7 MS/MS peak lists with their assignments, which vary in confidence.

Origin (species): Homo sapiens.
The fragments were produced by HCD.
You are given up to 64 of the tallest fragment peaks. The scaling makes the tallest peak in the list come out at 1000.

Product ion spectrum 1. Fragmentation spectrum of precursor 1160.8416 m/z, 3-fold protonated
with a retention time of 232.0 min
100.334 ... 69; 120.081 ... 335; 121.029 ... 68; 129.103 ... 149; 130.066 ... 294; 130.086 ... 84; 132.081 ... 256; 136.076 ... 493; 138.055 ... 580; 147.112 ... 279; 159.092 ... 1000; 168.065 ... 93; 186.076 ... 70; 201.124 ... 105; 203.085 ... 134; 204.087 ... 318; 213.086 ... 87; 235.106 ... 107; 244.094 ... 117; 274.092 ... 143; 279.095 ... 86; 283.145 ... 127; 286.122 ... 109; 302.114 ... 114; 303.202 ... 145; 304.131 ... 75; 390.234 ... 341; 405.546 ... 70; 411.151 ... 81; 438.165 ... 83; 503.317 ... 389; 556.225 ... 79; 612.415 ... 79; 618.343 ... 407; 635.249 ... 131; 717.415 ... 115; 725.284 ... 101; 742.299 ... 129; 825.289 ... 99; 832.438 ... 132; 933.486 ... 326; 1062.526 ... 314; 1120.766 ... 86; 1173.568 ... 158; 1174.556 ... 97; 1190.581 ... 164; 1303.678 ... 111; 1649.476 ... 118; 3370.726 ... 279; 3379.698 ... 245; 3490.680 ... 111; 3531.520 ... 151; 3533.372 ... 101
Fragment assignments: immonium F = 120.081, y1-18 = 129.103, y1-17 = 130.086, immonium Y = 136.076, y1 = 147.112, immonium W = 159.092, LS internal = 201.124, b2 = 203.085, DP internal = 213.086, QD internal = 244.094, YD internal = 279.095, b3-18 = 286.122, DW internal = 302.114, y3 = 303.202, b3 = 304.131, y4 = 390.234, y5 = 503.317, y6 = 618.343, b6-18 = 635.249, y7 = 717.415, y8 = 832.438, y9 = 933.486, y10 = 1062.526, y11-17 = 1173.568, y11 = 1190.581, y12 = 1303.678
Leading candidate: MATYGEGDPTDNAQDFYDWLQETDVDLSGVK (probable)
Cleavages seen: 13 of 30
Protein's organism: Homo sapiens

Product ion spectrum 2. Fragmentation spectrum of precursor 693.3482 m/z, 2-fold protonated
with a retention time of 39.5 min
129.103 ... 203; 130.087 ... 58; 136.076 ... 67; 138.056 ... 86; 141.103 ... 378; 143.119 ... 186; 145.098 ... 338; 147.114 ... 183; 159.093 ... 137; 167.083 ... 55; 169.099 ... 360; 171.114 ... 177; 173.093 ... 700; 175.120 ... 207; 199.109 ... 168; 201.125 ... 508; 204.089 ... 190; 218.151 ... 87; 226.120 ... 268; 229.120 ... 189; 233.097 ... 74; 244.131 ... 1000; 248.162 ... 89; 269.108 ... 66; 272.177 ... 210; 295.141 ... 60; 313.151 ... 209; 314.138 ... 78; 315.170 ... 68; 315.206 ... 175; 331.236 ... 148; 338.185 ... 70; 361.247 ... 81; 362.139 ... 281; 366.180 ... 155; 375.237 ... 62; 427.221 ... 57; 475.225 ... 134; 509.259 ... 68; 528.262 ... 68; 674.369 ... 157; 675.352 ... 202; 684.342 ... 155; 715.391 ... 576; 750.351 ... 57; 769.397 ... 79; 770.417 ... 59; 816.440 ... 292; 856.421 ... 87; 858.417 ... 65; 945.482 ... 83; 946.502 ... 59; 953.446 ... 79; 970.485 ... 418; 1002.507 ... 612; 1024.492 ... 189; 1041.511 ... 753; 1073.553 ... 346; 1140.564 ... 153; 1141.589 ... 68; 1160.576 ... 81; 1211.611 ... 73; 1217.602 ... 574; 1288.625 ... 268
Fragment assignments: a2 = 141.103, immonium W = 159.093, b2 = 169.099, y1 = 175.120, b3 = 226.120, b4-18 = 295.141, b4 = 313.151, b5-18 = 366.180, y3 = 375.237, y10-18^2 = 528.262, prec-18^2 = 684.342, y6 = 715.391, b9-18 = 750.351, y7 = 816.440, y8 = 945.482, y9 = 1002.507, y10 = 1073.553, y11 = 1160.576, y12 = 1217.602, y13 = 1288.625
Leading candidate: PAGSAGETPGWLSR (confident)
Cleavages seen: 10 of 13
Protein's organism: Homo sapiens

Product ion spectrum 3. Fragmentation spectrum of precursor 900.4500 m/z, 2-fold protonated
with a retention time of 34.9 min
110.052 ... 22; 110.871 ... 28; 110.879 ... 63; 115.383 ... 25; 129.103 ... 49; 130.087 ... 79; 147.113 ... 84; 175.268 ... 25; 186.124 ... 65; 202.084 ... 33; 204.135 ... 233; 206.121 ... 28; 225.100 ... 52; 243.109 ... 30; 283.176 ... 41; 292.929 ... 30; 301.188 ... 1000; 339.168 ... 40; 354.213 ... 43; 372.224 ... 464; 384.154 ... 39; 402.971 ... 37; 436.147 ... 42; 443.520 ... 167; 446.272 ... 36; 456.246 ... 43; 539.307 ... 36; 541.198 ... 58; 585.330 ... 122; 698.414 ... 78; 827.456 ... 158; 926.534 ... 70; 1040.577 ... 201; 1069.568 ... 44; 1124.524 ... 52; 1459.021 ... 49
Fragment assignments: y1-18 = 129.103, y1-17 = 130.087, y1 = 147.113, y2-18 = 186.124, NS internal = 202.084, y2 = 204.135, QN internal = 243.109, y3-18 = 283.176, y3 = 301.188, y4-18 = 354.213, y4 = 372.224, b4-17 = 384.154, NVEI internal = 456.246, y9 = 926.534, y10 = 1040.577
Leading candidate: TGQNSGDVNVEINVAPGK at M+1 (likely); TGQN[Deamidated]SGDVNVEINVAPGK (unlikely)
Protein's organism: Homo sapiens

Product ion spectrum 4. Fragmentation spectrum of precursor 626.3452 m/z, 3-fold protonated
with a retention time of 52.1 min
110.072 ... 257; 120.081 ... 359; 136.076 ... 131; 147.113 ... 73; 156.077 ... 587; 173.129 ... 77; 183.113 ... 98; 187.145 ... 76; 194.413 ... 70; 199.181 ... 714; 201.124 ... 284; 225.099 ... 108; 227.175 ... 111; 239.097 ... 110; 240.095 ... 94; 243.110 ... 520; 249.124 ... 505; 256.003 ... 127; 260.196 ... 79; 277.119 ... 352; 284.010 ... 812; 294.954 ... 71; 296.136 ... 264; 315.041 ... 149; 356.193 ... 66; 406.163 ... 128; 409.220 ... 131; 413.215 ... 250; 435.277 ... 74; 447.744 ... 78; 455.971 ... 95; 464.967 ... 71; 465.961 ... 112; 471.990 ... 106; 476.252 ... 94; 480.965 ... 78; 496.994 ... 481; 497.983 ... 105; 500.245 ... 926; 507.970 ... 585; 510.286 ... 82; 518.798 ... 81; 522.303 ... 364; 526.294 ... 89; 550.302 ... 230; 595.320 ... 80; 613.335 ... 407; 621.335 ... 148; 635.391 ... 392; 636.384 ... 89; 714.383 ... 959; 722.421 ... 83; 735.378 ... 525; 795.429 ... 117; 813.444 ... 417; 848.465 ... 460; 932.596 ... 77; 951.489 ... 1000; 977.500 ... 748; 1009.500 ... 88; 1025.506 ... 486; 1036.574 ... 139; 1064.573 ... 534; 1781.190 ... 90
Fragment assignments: immonium H = 110.072, y1 = 156.077, IS-28 internal = 173.129, IS-18 internal = 183.113, IL-28 internal = 199.181, IS internal = 201.124, y2-18 = 225.099, IL internal = 227.175, y2 = 243.110, b3 = 296.136, y3 = 356.193, b4 = 409.220, y4 = 413.215, b9^2 = 447.744, b10^2 = 476.252, y5 = 500.245, b5 = 522.303, y6-18 = 595.320, y6 = 613.335, b6 = 635.391, y7 = 714.383, b7 = 722.421, y8-18 = 795.429, y8 = 813.444, b10 = 951.489, a11 = 1036.574, b11 = 1064.573
Leading candidate: ASHILISGDGLVTLSGLSH (confident)
Cleavages seen: 15 of 18
Protein's organism: Homo sapiens

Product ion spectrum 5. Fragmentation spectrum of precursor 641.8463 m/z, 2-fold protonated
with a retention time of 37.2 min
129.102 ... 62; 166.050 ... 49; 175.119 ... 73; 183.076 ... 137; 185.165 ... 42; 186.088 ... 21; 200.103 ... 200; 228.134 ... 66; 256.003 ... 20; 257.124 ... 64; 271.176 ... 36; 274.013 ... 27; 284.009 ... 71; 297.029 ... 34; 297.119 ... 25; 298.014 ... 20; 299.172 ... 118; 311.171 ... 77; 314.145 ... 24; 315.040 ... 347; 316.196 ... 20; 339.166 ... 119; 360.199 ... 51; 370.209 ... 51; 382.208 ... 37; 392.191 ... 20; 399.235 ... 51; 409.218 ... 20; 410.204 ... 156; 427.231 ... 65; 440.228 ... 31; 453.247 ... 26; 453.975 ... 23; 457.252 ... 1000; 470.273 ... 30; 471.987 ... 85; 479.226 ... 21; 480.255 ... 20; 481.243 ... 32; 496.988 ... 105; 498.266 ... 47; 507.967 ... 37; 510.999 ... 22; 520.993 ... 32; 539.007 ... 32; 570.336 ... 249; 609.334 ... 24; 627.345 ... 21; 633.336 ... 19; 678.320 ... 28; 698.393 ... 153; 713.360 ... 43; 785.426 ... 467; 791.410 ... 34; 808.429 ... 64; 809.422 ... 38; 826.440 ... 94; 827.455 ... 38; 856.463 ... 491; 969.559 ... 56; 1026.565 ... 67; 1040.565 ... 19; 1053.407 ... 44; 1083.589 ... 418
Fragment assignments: y1 = 175.119, b2-17 = 183.076, QG internal = 186.088, b2 = 200.103, GGL internal = 228.134, b3 = 257.124, b4-17 = 297.119, GGLA internal = 299.172, b4 = 314.145, y3 = 360.199, a5 = 399.235, b5-18 = 409.218, b5-17 = 410.204, b5 = 427.231, y4-17 = 440.228, y4 = 457.252, a6 = 470.273, b6-18 = 480.255, b6-17 = 481.243, b6 = 498.266, y5 = 570.336, prec-17^2 = 633.336, y6 = 698.393, b8 = 713.360, y7 = 785.426, b9-18 = 808.429, b9-17 = 809.422, b9 = 826.440, y8 = 856.463, y10 = 1026.565, y11 = 1083.589
Leading candidate: AQGGLASQLPGQR (confident)
Cleavages seen: 10 of 12
Protein's organism: Homo sapiens

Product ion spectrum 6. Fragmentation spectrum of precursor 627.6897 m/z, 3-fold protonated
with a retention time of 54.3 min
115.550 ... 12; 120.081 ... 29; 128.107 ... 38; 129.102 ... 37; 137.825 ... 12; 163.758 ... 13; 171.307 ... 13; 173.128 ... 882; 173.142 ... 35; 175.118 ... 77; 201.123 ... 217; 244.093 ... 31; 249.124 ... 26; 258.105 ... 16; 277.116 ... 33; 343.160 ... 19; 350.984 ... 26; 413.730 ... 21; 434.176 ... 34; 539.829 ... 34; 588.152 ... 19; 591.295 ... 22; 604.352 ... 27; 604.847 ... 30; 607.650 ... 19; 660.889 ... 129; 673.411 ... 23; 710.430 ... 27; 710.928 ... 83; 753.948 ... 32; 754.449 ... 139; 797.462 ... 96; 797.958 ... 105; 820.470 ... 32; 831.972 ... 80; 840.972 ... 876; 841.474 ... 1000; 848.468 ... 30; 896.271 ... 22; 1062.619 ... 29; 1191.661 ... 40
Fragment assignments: immonium F = 120.081, a2 = 173.128, b2 = 201.123, y9^2 = 539.829, y10^2 = 604.352, y11^2 = 660.889, y6-17 = 673.411, y12^2 = 710.430, y13^2 = 753.948, y14^2 = 797.462, y14^2 13C = 797.958, y7-17 = 820.470, y15-18^2 = 831.972, y15^2 = 840.972, y15^2 13C = 841.474
Leading candidate: TVSSSVIEQLFFVRLVG (probable)
Cleavages seen: 7 of 16

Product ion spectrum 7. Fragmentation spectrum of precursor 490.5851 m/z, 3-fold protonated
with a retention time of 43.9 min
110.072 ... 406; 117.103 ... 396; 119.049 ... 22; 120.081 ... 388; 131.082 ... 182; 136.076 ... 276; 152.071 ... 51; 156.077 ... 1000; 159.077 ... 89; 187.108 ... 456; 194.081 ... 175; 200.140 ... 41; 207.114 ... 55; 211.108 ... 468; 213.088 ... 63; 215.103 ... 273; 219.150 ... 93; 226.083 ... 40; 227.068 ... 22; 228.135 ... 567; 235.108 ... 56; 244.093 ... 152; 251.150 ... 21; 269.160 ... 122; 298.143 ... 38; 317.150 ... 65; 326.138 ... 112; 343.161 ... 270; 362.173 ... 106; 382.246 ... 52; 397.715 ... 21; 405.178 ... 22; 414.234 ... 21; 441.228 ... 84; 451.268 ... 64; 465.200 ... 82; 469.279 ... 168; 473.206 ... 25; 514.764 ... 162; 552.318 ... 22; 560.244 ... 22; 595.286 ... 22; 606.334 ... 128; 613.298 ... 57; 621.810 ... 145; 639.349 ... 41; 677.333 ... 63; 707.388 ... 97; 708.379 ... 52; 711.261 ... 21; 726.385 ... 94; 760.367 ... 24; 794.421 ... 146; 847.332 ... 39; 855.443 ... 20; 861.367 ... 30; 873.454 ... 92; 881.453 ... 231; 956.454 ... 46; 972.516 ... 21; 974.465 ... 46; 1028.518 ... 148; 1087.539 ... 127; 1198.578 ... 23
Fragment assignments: immonium H = 110.072, immonium F = 120.081, y1 = 156.077, DV-28 internal = 187.108, a2 = 200.140, FS-28 internal = 207.114, b2-17 = 211.108, DV internal = 215.103, b2 = 228.135, FS internal = 235.108, QD internal = 244.093, y2-18 = 251.150, y2 = 269.160, b3-17 = 326.138, b3 = 343.161, DVF internal = 362.173, y3 = 382.246, y7^2 = 397.715, y8^2 = 441.228, y4-18 = 451.268, y4 = 469.279, y9^2 = 514.764, y5 = 606.334, y11^2 = 621.810, y12-17^2 = 677.333, y6 = 707.388, y7 = 794.421, y8 = 881.453, y9 = 1028.518
Leading candidate: VQDVFSSTHSLLH (confident)
Cleavages seen: 11 of 12
Protein's organism: Homo sapiens